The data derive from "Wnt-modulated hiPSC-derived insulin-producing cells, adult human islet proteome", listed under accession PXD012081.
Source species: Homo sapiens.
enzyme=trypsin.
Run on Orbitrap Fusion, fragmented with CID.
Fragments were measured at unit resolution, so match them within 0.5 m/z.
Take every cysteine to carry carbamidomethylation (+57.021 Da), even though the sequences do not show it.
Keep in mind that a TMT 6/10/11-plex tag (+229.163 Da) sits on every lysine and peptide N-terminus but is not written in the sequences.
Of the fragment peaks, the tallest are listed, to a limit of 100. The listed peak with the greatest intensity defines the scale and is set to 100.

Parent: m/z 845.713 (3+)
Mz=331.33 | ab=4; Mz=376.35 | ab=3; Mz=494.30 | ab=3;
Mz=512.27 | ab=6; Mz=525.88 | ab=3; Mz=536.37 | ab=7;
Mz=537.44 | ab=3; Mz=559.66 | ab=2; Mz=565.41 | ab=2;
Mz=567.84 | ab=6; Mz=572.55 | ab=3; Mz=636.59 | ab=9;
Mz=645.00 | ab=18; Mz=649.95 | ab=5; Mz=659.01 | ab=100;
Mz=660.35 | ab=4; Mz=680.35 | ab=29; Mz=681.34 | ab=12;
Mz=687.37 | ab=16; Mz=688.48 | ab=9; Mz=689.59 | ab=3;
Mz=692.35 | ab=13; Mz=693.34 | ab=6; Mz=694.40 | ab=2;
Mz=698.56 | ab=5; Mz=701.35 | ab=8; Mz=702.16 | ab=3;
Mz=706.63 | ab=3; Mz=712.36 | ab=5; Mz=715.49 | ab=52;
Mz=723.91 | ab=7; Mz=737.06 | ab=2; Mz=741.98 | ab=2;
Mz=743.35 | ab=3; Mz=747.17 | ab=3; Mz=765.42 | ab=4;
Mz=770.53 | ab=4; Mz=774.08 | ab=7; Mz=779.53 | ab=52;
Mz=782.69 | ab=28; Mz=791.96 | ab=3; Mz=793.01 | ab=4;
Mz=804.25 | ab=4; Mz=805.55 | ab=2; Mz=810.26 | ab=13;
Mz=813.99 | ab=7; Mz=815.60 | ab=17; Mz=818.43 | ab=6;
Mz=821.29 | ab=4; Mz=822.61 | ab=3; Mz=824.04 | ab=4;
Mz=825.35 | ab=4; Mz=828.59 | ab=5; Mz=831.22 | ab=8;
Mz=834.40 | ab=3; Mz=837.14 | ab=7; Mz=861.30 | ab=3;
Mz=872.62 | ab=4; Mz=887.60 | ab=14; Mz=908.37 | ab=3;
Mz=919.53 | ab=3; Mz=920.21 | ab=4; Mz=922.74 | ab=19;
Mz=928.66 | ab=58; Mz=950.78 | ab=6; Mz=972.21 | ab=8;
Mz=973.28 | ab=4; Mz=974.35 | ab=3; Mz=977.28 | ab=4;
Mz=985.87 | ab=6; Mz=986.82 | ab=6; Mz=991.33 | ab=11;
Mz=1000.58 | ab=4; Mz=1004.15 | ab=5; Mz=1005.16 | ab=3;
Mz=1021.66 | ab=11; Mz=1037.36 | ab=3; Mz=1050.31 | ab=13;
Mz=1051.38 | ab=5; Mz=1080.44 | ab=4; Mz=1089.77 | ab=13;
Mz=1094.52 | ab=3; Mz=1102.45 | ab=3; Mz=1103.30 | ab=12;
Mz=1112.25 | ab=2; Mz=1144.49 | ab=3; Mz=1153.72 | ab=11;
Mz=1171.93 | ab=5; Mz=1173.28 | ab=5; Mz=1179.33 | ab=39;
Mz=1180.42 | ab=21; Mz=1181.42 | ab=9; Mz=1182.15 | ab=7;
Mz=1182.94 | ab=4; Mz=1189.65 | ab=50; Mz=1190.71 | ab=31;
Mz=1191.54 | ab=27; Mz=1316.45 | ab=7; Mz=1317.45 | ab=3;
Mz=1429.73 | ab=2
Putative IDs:
#1 TYADYESVNECMEGVCK and a sodium ion in place of a proton (+21.982 Da), position not fixed by the fragments, probability 90%
From protein: Enhancer of rudimentary homolog (ERH, P84090); Location: 18-34; Measured neutral mass: 2534.117 Da
Annotated peaks: 376.35 = y1; 536.37 = y2; 692.35 = y4; 782.69 = y11^2+; 928.66 = y13^2+; 985.87 = y14^2+; 1021.66 = y15^2+; 1103.30 = y16^2+; 331.33 = b1; 494.30 = b2; 565.41 = b3; 680.35 = b4; 636.59 = b9^2+; 922.74 = b13^2+; 991.33 = b15-H2O^2+; 681.34 = b4 isotope; 693.34 = y4 isotope